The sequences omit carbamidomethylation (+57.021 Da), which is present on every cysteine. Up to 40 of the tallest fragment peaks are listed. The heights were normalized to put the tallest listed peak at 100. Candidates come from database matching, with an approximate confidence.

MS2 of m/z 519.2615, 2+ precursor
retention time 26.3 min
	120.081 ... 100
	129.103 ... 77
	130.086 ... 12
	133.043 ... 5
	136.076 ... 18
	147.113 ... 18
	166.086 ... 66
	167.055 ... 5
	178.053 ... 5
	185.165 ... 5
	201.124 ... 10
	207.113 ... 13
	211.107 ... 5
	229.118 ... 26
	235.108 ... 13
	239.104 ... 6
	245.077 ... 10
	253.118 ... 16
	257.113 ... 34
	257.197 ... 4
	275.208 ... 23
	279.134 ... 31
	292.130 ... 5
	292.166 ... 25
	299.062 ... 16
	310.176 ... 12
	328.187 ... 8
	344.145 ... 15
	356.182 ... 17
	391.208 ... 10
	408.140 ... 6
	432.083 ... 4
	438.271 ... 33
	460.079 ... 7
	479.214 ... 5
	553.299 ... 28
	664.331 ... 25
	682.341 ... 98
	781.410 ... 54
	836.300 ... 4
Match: (fo)-EVVEDYKK
Est. probability: 85%
Molecular formula: C46H72N10O17
Calculated mass: 1036.5077 Da
Mass error: +0.7 ppm
Explained intensity: 63%
Neutral mass: 1036.508 Da
Peak annotations: y_1-H2O 129.103, y_1-NH3 130.086, imm(Y) 136.076, y_1 147.113, a_2 229.118, b_2-H2O 239.104, ED internal 245.077, b_2 257.113, y_2-H2O 257.197, y_2 275.208, YK internal 292.166, a_3 328.187, VED internal 344.145, b_3 356.182, y_6^2+ 391.208, EDY internal 408.140, y_3 438.271, y_4 553.299, y_5-H2O 664.331, y_5 682.341, y_6 781.410

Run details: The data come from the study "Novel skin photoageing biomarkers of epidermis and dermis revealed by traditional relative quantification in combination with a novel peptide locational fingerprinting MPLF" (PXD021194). Derived from Homo sapiens. Enzymatic digestion was performed using trypsin. Acquired on Q Exactive with HCD.